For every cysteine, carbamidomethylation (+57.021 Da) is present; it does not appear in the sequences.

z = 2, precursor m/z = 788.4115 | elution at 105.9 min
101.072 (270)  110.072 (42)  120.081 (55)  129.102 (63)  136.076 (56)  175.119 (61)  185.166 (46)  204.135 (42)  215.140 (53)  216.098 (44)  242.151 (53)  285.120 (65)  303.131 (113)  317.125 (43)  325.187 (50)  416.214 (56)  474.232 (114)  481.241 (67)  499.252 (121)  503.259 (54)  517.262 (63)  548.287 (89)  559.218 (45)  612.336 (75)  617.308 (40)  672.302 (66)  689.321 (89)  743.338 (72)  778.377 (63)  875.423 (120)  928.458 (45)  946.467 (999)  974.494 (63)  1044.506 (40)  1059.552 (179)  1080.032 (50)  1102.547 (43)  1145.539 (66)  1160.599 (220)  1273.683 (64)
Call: SSQLTLPATQ[+0.9840]CLAGK, 0.99
Formula: C66H114N18O24S; Error: +7.0 ppm; Cleavages seen: 7 of 14; Protein match: Immunoglobulin heavy constant alpha 1 (IGHA1, P01876); Taxon: Homo sapiens; Neutral mass: 1574.808 Da; Residues whose order the peaks leave open: S1-Q3, P7-A8, T9-Q10, C11-A13, G14-K15
Matched peaks: y9 at 946.467, Q immonium at 101.072, y11 at 1160.599, y10 at 1059.552, b5-18 at 499.252, b3 at 303.131, y5 at 548.287, b6-18 at 612.336, int(PATQ[+0.9840]CL) at 672.302, b3-18 at 285.120, y12 at 1273.683, y1-18 at 129.102, b5 at 517.262, y7 at 778.377, b4 at 416.214, int(QL) at 242.151, int(LT) at 215.140, y9-18 at 928.458, int(PATQ[+0.9840]C) at 559.218, int(SQ) at 216.098, y2 at 204.135

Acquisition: The sample was obtained from Homo sapiens. The sample: material: stimulated saliva; extract: LysC and trypsin digest; method: nano-LC C18 reversed phase, Q Exactive HF, top12 DDA HCD. Dissociation method: HCD.